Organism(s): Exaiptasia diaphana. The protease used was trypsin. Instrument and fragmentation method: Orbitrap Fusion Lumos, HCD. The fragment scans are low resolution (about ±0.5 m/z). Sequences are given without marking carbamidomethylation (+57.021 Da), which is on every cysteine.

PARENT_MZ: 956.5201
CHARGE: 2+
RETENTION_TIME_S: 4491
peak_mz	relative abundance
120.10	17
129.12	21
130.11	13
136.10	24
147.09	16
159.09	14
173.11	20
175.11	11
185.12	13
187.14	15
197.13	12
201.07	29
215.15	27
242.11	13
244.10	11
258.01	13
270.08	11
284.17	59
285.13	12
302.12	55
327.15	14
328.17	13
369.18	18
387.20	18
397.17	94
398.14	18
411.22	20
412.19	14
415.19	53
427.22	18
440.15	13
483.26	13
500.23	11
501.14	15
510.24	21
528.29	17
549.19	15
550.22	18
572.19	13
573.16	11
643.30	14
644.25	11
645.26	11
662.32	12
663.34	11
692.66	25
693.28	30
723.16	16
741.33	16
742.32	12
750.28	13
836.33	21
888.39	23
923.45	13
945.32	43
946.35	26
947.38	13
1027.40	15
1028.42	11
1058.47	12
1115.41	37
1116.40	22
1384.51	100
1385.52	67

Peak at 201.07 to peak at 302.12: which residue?
Measured gap 101.05 versus residue mass 101.05: a match to threonine (T).

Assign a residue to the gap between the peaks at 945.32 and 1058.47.
The separation is 113.15, consistent with leucine or isoleucine (L/I) at residue mass 113.08.

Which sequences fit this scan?
TVTLIPGDGIGPEISESVK (almost certain)

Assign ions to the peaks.
- y14, 1384.51
- b4-H2O, 397.17
- y14 isotope, 1385.52
- b3-H2O, 284.17
- b3, 302.12
- b4, 415.19
- y9, 945.32
- y11, 1115.41
- b2, 201.07
- y9 isotope, 946.35
- y8, 888.39
- y11 isotope, 1116.40
- b9-H2O, 836.33
- b5-H2O, 510.24
- y1-H2O, 129.12
- a2, 173.11
- a4, 387.20
- b4-H2O isotope, 398.14
- b5, 528.29
- y1, 147.09
- y5, 549.19
- y6, 662.32
- y10, 1058.47
- a5, 500.23

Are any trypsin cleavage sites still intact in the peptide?
No missed sites.

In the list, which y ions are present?
y1, y5, y6, y8, y9, y10, y11 and y14.

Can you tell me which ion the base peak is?
Ion: y14. m/z: 1384.51. Corresponds to the last 14 residues (PGDGIGPEISESVK), charge 1+.

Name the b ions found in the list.
b2, b3, b4 and b5.